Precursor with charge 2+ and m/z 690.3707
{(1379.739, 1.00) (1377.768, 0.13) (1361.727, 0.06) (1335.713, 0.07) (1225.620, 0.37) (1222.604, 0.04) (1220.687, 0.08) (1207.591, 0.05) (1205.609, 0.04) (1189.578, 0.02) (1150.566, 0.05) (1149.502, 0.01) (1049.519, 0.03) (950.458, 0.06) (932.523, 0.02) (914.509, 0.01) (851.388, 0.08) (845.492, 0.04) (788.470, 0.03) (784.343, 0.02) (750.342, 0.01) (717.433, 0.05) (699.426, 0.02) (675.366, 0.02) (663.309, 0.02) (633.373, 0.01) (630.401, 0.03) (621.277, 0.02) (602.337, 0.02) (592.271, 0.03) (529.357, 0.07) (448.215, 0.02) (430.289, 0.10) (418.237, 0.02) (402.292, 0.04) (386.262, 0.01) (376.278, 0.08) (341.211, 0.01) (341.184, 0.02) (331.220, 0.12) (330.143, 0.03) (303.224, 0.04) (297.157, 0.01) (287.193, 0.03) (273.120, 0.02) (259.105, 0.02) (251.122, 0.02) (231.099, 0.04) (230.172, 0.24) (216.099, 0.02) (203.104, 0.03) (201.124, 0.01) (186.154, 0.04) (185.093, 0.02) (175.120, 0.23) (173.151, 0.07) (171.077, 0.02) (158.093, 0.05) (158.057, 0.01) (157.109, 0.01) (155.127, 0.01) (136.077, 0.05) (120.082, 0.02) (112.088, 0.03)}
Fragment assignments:
y(1) +R	175.120
y(4) +TGD	448.215
y(6) +GS	592.271
y(7) +A	663.309
y(8) +S	750.342
y(9) +T	851.388
y(10) +V	950.458
y(11) +V	1049.519
b(1) +(tmt)-T	331.220
b(2) +V	430.289
b(3) +V	529.357
b(4) +T	630.401
b(5) +S	717.433
b(6) +A	788.470
b(7) +G	845.492
b(8) +S	932.523
b(11) +TGD	1205.609
y(1)-H2O	157.109
y(1)-NH3	158.093
y(2)-NH3	273.120
y(3)-NH3	330.143
b(5)-H2O	699.426
b(8)-H2O	914.509
a(1)	303.224
a(2)	402.292
p	1379.739
internal SAG	216.099
imm(R-NH3)	112.088
intact tag	230.172
Matches:
- (tmt)-TVVTSAGSTGDR	0.99
Mods: a TMT 6/10/11-plex tag on the N-terminus | Formula: C53[13C]4H99N16[15N]O22 | Precursor error: +1.0 ppm | Explained intensity: 62% | Backbone bonds with an ion: 9 of 11 | Protein match: ABC-type transporter, periplasmic component: PAAT family (H16_B1634, Q0K0Q5) | Stretches of unproven order: T9-D11

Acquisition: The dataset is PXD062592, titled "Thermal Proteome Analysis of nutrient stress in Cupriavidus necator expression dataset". This one is from Cupriavidus necator H16. Experimental condition: strain: H16; material: cells. The enzyme used for digestion was trypsin. The peptides were measured on Q Exactive. Fragment peaks have been charge-reduced to 1+ wherever their charge could be determined.